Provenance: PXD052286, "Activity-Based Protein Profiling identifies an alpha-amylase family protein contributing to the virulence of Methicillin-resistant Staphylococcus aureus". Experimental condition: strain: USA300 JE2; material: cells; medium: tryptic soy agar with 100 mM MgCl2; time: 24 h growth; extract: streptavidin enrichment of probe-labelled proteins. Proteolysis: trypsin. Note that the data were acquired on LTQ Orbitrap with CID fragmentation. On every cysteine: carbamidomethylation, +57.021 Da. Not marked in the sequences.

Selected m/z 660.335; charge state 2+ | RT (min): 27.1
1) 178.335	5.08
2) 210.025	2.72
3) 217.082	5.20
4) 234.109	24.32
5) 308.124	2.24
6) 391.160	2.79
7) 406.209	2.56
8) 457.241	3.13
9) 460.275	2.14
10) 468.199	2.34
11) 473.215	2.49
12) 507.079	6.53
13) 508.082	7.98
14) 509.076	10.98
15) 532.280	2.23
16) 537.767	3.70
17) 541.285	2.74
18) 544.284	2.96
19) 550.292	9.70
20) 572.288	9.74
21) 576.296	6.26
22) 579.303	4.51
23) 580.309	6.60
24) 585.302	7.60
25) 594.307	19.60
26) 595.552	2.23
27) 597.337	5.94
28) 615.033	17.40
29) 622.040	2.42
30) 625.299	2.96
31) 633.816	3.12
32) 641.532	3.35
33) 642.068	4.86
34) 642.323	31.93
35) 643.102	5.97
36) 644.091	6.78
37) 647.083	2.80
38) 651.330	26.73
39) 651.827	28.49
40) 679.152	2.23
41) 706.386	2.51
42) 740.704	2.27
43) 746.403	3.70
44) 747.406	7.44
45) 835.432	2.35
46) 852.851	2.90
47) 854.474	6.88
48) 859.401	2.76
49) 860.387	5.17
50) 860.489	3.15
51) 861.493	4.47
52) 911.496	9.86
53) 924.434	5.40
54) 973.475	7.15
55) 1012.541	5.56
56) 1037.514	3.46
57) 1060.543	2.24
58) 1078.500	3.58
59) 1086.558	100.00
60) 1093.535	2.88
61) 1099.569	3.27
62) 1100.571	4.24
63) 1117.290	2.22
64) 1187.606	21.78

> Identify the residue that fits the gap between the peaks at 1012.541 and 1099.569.
The spacing of 87.028 matches serine (S), whose residue mass is 87.032.

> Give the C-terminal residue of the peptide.
Asparagine, symbol N.

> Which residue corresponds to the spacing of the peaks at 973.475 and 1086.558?
Measured gap 113.083 versus residue mass 113.084: a match to leucine or isoleucine (L/I).

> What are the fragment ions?
217.082 -> y2-NH3, 234.109 -> y2, 308.124 -> b3, 391.160 -> b4-H2O, 460.275 -> y4, 541.285 -> y11-H2O^2, 550.292 -> y11^2, 580.309 -> y5-NH3, 585.302 -> b12-H2O^2, 594.307 -> b12^2, 597.337 -> y5, 651.330 -> precursor-H2O^2, 651.827 -> precursor-H2O^2 13C, 854.474 -> y8, 860.387 -> b9, 911.496 -> y9, 973.475 -> b10, 1012.541 -> y10, 1086.558 -> b11, 1099.569 -> y11, 1100.571 -> y11 13C, 1187.606 -> b12

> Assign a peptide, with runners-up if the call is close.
{"GYSTGGSLHIITN": "99%"}

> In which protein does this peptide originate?
2-oxoglutarate dehydrogenase E1 component (odhA, P0C601), residues 376 to 388; it is shared, with other genes numbering 4.

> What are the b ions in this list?
b3, b9, b10, b11 and b12.

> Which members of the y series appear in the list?
y2, y4, y5, y8, y9, y10 and y11.